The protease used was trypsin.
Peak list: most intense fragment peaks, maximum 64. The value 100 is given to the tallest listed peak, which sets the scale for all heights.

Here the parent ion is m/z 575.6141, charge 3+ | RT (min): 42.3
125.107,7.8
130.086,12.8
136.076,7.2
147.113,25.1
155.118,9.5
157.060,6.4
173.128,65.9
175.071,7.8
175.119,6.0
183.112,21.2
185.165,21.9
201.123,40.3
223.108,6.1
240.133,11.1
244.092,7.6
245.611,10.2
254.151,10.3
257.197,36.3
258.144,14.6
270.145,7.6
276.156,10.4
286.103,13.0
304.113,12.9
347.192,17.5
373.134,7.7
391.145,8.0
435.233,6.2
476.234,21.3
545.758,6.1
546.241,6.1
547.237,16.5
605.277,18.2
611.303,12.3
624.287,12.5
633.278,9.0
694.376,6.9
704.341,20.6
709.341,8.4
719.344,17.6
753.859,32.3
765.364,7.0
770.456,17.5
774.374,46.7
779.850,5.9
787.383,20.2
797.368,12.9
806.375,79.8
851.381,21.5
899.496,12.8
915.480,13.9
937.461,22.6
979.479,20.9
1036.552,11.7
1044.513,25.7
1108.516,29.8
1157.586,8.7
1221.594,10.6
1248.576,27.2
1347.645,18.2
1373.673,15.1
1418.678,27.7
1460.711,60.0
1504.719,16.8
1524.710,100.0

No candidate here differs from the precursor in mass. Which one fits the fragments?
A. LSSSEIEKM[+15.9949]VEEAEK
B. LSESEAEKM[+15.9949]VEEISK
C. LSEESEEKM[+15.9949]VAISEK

Option: A; peptide: LSSSEIEKM[+15.9949]VEEAEK. In terms of matched b and y ions, the counts are 15 for A, 5 for B and 6 for C.

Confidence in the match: firm, 99%
Peak assignments:
  147.113 y1
  276.156 y2
  347.192 y3
  476.234 y4
  605.277 y5
  704.341 y6
  851.381 y7
  979.479 y8
  1108.516 y9
  1221.594 y10
  611.303 y10++
  719.344 y12++
  1524.710 y13
  806.375 y14++
  201.123 b2
  130.086 y1-NH3
  258.144 y2-H2O
  787.383 y7-CH4SO
  915.480 y8-CH4SO
  1044.513 y9-CH4SO
  545.758 y9-H2O++
  1373.673 y12-CH4SO
  1460.711 y13-CH4SO
  753.859 y13-H2O++
  774.374 y14-CH4SO++
  797.368 y14-H2O++
  183.112 b2-H2O
  270.145 b3-H2O
  173.128 a2
  157.060 SS-H2O internal
  175.071 SS internal
  286.103 SSE-H2O internal
  304.113 SSE internal
  391.145 SSSE internal
Probably co-isolated: HGTGHGVGSFLNVHEGPIGIGTR [z=4] - y1 175.119, b6 547.237, y8 770.456, y9 899.496, y10 1036.552